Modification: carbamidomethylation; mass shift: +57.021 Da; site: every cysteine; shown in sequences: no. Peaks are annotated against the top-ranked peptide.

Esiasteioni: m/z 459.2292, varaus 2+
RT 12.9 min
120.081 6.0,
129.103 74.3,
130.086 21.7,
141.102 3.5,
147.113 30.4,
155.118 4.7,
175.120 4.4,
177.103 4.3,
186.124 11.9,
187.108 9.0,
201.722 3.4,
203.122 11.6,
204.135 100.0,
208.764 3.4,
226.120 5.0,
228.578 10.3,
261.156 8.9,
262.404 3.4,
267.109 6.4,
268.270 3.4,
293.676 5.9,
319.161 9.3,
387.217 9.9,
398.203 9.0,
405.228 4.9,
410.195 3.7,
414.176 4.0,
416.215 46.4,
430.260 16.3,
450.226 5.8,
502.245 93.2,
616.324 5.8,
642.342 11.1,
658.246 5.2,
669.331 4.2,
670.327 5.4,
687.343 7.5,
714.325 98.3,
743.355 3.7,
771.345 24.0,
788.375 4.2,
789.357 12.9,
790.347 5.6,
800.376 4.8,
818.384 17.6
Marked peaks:
147.113  y1 +K
204.135  y2 +G
319.161  y3 +N(deam)
416.215  y4 +P
687.343  y6 +RD
818.384  y7 +M
387.217  b3 +VMR
502.245  b4 +D
714.325  b6 +PN(deam)
771.345  b7 +G
129.103  y1-H2O
130.086  y1-NH3
186.124  y2-H2O
187.108  y2-NH3
398.203  y4-H2O
669.331  y6-H2O
800.376  y7-H2O
203.122  a2
743.355  a7
450.226  p-H2O(2+)
Suggested sequence: VMRDPN(deam)GK
Conf.: 99%
Competing matches: none found
Mods: deamidation on N6; Molecular formula: C37H64N12O13S; Calculated monoisotopic mass: 916.4437 Da; Precursor error: +0.2 ppm; Share of listed intensity explained: 80%; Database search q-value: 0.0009; Protein's organism: Homo sapiens; Precursor neutral mass: 916.444 Da; Stretches of unproven order: none

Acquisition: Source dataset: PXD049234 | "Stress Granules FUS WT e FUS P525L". Sampled organism(s): Homo sapiens. Sample conditions: material: stress granule immunoprecipitate; genotype: FUS P525L; treatment: anti-GFP pull-down (GFP-G3BP1); stress: sodium arsenite 0.5 mM. The peptides come from proteins digested with trypsin. MS2 spectra: HCD, acquired on Orbitrap Exploris 480.